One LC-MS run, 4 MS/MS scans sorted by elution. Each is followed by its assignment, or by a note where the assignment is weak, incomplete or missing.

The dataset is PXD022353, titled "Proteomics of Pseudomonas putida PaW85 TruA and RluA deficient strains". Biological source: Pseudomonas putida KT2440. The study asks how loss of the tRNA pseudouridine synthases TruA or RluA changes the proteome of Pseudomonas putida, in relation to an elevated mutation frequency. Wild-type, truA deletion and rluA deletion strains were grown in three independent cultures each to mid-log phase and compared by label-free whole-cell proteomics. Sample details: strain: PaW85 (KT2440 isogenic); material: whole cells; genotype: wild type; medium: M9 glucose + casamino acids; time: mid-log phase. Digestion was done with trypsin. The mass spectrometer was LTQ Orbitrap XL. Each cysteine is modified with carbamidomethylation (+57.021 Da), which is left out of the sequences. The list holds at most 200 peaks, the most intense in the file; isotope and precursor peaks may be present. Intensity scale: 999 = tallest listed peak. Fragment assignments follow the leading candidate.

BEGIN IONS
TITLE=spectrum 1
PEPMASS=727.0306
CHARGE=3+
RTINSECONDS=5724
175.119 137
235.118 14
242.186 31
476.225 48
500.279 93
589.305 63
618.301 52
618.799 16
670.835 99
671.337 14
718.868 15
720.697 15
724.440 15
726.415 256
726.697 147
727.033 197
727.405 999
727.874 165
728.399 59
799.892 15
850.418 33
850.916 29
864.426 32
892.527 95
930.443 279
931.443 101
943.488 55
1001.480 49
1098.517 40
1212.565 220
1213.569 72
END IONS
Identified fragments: y1 +R = 175.119, y3 +WD = 476.225, y7 = 930.443, y8 +A = 1001.480, y10²⁺ +PH = 618.301, y13²⁺ +TVY = 799.892, y14²⁺ +T = 850.418, b8 = 943.488, b10²⁺ +PH = 589.305, parent-H2O³⁺ = 720.697, parent³⁺ = 726.697, int(PH) = 235.118, y10²⁺ M+1 = 618.799, parent³⁺ M+1 = 727.033, y14²⁺ M+1 = 850.916, y7 M+1 = 931.443
Likeliest peptide: LLDHTTVYPHAPKNDWDR isolated at M+1
Est. probability: 90%
Cleavages seen: 7 of 17

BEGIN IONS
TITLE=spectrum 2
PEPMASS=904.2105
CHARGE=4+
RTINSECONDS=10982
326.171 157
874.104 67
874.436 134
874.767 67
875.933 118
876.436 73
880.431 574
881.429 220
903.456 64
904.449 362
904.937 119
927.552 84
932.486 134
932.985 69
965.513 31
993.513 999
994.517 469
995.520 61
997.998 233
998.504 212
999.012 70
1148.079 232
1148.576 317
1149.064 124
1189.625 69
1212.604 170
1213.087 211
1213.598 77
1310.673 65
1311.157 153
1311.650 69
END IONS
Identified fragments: y9 = 927.552, y16²⁺ = 875.933, y17²⁺ +L = 932.486, y18²⁺ +M = 997.998, y22²⁺ = 1148.079, y23²⁺ +E = 1212.604, y25²⁺ +PV = 1310.673, y25³⁺ = 874.104, b7 = 880.431, b8 +L = 993.513, b10 +PV = 1189.625, int(PVE) = 326.171, y25³⁺ M+1 = 874.436, y25³⁺ M+2 = 874.767, y16²⁺ M+1 = 876.436, b7 M+1 = 881.429, y17²⁺ M+1 = 932.985, b8 M+1 = 994.517, b8 M+2 = 995.520, y18²⁺ M+1 = 998.504, y18²⁺ M+2 = 999.012, y22²⁺ M+1 = 1148.576
Likeliest peptide: RFQVYGELPVEGGSVMLVDDYGHHPTEVAAVIK isolated at M+1
Est. probability: 90%
Cleavages seen: 8 of 32

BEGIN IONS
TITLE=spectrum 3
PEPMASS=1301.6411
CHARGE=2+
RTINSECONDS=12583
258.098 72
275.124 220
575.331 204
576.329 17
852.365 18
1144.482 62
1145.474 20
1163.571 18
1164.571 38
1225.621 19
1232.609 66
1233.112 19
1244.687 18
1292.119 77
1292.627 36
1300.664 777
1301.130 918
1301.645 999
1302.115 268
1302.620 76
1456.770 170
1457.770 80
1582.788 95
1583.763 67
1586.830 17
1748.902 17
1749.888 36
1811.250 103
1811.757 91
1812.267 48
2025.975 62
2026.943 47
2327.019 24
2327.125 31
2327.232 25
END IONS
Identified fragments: y5 = 575.331, y11 = 1244.687, y13 +PD = 1456.770, y15 +YE = 1748.902, y19²⁺ = 1163.571, b2 +HH = 275.124, b6 = 852.365, b8 +YE = 1144.482, b19 = 2327.125, parent-NH3²⁺ = 1292.119, y5 M+1 = 576.329, parent-NH3²⁺ M+1 = 1292.627, y13 M+1 = 1457.770
Likeliest peptide: HHWDYLYEPDAKELLDGLMVR isolated at M+2
Est. probability: 90%
Cleavages seen: 6 of 20

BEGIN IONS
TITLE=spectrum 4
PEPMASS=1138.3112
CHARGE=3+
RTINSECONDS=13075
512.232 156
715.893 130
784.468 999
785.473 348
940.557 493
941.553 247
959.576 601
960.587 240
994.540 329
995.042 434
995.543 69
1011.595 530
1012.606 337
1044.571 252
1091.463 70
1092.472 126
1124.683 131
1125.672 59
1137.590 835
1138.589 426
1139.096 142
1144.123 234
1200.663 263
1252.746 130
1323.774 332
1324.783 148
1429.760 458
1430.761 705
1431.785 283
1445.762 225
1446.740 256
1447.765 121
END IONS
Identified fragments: y7 = 784.468, y9 +GV = 940.557, y10 +A = 1011.595, y11 +L = 1124.683, y12 +Q = 1252.746, y13 +A = 1323.774, b8 = 959.576, b19²⁺ = 994.540, y7 M+1 = 785.473, y9 M+1 = 941.553, b8 M+1 = 960.587, b19²⁺ M+1 = 995.042, b19²⁺ M+2 = 995.543, y10 M+1 = 1012.606, y13 M+1 = 1324.783
Likeliest peptide: IVFLHHVLPGPASQSYGLAVAQLAGVPTAVIQR isolated at M+3
Est. probability: 80%
Next best: IVFLHHVLPGPASQ[Deamidated]SYGLAVAQLAGVPTAVIQR isolated at M+2 5%
A deamidated peptide is hard to tell from a heavier isotope of the unmodified one.